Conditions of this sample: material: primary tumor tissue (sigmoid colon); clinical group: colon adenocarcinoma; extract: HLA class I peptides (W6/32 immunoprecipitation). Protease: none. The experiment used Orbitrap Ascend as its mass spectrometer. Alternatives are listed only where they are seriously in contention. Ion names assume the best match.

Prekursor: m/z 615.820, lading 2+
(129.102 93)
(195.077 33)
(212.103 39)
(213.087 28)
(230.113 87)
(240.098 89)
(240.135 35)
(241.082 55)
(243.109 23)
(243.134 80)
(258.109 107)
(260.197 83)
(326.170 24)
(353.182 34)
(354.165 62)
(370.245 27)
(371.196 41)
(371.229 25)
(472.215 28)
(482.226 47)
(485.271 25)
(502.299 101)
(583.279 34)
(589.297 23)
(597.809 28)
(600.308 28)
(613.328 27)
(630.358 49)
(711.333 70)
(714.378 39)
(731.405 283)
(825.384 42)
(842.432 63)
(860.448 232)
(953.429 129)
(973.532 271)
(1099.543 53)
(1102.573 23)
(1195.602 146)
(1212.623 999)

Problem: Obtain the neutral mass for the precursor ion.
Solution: Multiplying (m/z − 1.00728) by 2 gives a neutral mass of 1229.625 Da.

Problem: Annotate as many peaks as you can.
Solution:
260.20: y2 +KL
502.30: y4 +NQ
630.36: y5 +Q
731.41: y6 +T
860.45: y7 +E
973.53: y8 +L
1102.57: y9 +E
258.11: b2 +QE
371.20: b3 +L
1099.54: b9
370.25: y3-H2O
371.23: y3-NH3
485.27: y4-NH3
613.33: y5-NH3
714.38: y6-NH3
842.43: y7-H2O
240.10: b2-H2O
241.08: b2-NH3
353.18: b3-H2O
354.17: b3-NH3
482.23: b4-H2O
711.33: b6-H2O
953.43: b8-H2O
230.11: a2
243.11: int QN
243.13: int EL
472.22: int TQNQ

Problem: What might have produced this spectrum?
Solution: QELETQNQKL, probability 0.99

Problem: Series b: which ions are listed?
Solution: b2, b3 and b9.

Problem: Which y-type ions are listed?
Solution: y2, y4, y5, y6, y7, y8 and y9.